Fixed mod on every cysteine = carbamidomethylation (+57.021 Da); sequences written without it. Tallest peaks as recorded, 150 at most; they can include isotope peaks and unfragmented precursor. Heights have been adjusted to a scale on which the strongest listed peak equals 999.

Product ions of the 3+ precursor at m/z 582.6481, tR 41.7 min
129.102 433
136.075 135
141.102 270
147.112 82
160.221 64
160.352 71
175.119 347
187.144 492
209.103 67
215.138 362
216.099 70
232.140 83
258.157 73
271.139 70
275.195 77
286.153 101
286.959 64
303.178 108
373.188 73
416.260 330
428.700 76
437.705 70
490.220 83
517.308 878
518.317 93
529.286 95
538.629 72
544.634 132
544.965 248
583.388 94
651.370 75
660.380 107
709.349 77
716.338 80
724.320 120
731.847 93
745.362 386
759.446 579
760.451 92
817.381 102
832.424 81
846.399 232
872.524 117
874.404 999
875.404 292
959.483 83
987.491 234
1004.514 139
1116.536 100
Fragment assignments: y1 = 175.119, int. TL-CO = 187.144, int. TL = 215.138, y2-NH3 = 286.153, y2 = 303.178, b7²⁺ = 373.188, y3 = 416.260, b8-H2O²⁺ = 428.700, b8²⁺ = 437.705, y4 = 517.308, b5 = 529.286, b7 = 745.362, y5 = 759.446, y5 M+1 = 760.451, y6 = 872.524, b8 = 874.404, b8 M+1 = 875.404, b9 = 987.491
Proposed peptide: GFRPASEEIK(+114.04)TLQR
Posterior probability: 99%
Mods: a diglycine remnant of ubiquitin on K10 | Calculated mass: 1744.9220 Da | Precursor mass error: +0.3 ppm | Bond coverage: 8 of 13 | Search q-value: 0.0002 | Source protein: Terminal nucleotidyltransferase 5A (Tent5a, D3Z5S8) | Organism: Mus musculus | Observed mass: 1744.922 Da | Residues whose order the peaks leave open: G1-A5, S6-E7

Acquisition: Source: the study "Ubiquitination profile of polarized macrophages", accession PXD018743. Taxon: Mus musculus. Experimental condition: material: macrophages; treatment: interleukin-4; extract: K-ε-GG ubiquitin remnant peptide enrichment. The protein sample was treated with trypsin for digestion. Measured on Q Exactive (HCD).